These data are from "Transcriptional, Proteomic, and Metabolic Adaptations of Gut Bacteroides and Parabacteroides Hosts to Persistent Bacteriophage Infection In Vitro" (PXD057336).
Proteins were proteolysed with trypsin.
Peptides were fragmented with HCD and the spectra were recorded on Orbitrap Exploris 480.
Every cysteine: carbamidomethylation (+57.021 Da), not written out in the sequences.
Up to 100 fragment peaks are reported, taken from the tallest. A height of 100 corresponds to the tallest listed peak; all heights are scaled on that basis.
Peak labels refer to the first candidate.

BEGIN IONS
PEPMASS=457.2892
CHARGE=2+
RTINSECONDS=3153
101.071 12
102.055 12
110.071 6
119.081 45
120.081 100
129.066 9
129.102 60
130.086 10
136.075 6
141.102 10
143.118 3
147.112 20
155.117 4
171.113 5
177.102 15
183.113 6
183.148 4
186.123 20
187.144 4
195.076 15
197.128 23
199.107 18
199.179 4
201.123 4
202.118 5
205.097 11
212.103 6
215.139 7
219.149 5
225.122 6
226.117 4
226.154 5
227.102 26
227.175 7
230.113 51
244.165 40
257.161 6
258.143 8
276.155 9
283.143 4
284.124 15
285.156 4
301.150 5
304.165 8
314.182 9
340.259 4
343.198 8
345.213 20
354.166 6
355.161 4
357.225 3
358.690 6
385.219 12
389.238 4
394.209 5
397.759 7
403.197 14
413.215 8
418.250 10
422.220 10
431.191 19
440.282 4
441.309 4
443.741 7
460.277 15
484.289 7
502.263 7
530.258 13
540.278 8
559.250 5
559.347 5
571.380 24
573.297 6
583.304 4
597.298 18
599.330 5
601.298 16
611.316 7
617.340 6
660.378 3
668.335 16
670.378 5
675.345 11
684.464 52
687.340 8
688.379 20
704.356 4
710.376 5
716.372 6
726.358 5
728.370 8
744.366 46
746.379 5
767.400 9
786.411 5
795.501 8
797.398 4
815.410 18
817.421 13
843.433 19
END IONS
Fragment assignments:
  147.112 y1 +K
  244.165 y2 +P
  345.213 y3 +T
  571.380 y5 +II
  684.464 y6 +I
  230.113 b2 +TQ
  343.198 b3 +I
  129.102 y1-H2O
  130.086 y1-NH3
  226.154 y2-H2O
  440.282 y4-H2O
  795.501 y7-NH3
  397.759 y7-H2O++
  212.103 b2-H2O
  202.118 a2
  340.259 int(III)
  441.309 int(IIIT)
  101.071 immonium Q
Peptide candidates:
* TQIIITPK (prob. 99%)
Modified residues: none | Monoisotopic mass: 912.5644 Da | Precursor error: -0.6 ppm | Backbone bonds with an ion: 5 of 7 | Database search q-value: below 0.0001